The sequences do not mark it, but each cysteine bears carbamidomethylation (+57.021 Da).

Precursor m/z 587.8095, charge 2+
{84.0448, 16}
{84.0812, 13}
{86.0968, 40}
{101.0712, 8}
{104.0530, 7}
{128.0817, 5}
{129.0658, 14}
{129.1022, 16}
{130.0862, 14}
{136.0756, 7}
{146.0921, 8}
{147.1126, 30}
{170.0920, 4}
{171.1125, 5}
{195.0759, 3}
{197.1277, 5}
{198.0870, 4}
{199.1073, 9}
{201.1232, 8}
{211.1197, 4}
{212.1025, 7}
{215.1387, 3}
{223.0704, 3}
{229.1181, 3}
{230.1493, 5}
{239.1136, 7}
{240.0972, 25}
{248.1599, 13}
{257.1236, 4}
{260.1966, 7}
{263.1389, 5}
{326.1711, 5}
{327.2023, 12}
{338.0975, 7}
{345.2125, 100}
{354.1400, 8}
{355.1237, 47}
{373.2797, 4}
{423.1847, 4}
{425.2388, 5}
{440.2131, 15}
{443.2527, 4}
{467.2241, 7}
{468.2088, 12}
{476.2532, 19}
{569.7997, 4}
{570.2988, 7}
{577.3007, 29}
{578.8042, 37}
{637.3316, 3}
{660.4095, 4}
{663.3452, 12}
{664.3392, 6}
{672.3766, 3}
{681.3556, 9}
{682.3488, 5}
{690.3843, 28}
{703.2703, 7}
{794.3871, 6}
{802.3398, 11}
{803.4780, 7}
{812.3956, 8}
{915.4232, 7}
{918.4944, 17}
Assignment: QQDLLTMPTK
Posterior probability: 99%
Other candidates: none
PTMs: none
Precursor error: -1.6 ppm
Cleavages seen: 7 of 9
Residues the ladder does not order: D3-L4
Fragment matches:
immonium Q-NH3 84.0448
immonium K-NH3 84.0812
immonium L/I 86.0968
a1 101.0712
immonium M 104.0530
y1-H2O 129.1022
y1-NH3 130.0862
y1 147.1126
PT-CO internal 171.1125
LT-H2O internal 197.1277
PT internal 199.1073
DL-CO internal 201.1232
LT internal 215.1387
DL internal 229.1181
y2-H2O 230.1493
b2-H2O 239.1136
b2-NH3 240.0972
y2 248.1599
b2 257.1236
y3-H2O 327.2023
y3 345.2125
b3-H2O 354.1400
b3-NH3 355.1237
DLLT internal 443.2527
b4-H2O 467.2241
b4-NH3 468.2088
y4 476.2532
y5 577.3007
parent-H2O++ 578.8042
y6-H2O 672.3766
b6-H2O 681.3556
y6 690.3843
b7-H2O 812.3956
y8 918.4944

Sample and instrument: Derived from Segatella baroniae B14. Sample details: strain: B14; material: cells; medium: M2-B. The digestion used trypsin. Acquisition: HCD on Q Exactive HF.